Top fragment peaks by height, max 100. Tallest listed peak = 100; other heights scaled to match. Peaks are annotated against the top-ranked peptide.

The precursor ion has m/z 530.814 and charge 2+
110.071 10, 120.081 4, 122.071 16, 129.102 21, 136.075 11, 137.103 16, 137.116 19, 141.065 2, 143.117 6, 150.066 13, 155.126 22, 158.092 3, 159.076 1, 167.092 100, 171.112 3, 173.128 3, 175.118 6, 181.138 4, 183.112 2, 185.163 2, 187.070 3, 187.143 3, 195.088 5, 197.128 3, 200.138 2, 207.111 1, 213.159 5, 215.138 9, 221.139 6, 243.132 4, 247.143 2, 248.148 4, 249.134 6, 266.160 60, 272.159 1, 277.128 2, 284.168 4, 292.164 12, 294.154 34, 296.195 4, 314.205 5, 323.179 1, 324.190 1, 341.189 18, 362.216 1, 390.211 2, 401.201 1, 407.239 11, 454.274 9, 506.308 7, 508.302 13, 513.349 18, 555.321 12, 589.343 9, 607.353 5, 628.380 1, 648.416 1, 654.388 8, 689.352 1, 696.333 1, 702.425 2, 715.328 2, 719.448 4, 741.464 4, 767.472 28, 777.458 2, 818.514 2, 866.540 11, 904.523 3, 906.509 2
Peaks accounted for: 284.17: y(2)+ +HK, 341.19: y(3)+ +G, 454.27: y(4)+ +L, 555.32: y(5)+ +T, 654.39: y(6)+ +V, 767.47: y(7)+ +I, 904.52: y(8)+ +H, 294.15: b(2)+ +[+43.0058]-LH, 407.24: b(3)+ +I, 506.31: b(4)+ +V, 607.35: b(5)+ +T, 777.46: b(7)+ +LG, 323.18: y(3)-H2O+, 589.34: b(5)-H2O+, 702.43: b(6)-H2O+, 129.10: a(1)+, 266.16: a(2)+, 272.16: int. TLG, 296.20: int. IVT-H2O, 314.21: int. IVT, 110.07: imm. H
Interpretation: [+43.0058]-LHIVTLGHK - 90%
Elemental formula: C48H81N15O12
Cleavages seen: 7 of 8
Residues whose order the peaks leave open: H8-K9

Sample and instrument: Sample source (organism): Homo sapiens. The experiment used HCD for fragmentation.